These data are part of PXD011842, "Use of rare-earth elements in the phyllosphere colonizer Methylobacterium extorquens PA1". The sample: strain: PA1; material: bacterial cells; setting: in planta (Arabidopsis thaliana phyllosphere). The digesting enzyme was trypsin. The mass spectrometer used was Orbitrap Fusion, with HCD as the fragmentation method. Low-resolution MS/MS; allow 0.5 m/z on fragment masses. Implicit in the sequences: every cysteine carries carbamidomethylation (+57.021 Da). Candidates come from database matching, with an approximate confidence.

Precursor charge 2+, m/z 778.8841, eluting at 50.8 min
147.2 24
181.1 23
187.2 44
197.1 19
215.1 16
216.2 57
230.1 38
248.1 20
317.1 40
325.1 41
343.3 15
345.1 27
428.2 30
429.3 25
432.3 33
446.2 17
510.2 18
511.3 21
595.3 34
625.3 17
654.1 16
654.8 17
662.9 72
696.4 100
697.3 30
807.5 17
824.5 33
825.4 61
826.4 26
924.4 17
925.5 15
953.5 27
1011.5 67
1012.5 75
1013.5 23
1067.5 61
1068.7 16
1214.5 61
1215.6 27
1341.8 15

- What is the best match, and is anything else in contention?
  LTQFNEQTYDGLK - 0.99

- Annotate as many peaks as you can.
  147.2	y1
187.2	a2
197.1	b2-H2O
215.1	b2
317.1	y3
325.1	b3-H2O
343.3	b3
432.3	y4
595.3	y5
696.4	y6
697.3	y6 13C
807.5	y7-NH3
824.5	y7
953.5	y8
1067.5	y9
1068.7	y9 13C
1214.5	y10
1215.6	y10 13C

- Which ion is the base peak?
  That peak, m/z 696.4, is y6: the last 6 residues (TYDGLK), charge 1+.

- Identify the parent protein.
  Peptidase S41 (BK022_26465, A0A1S1NZK6), residues 206 to 218.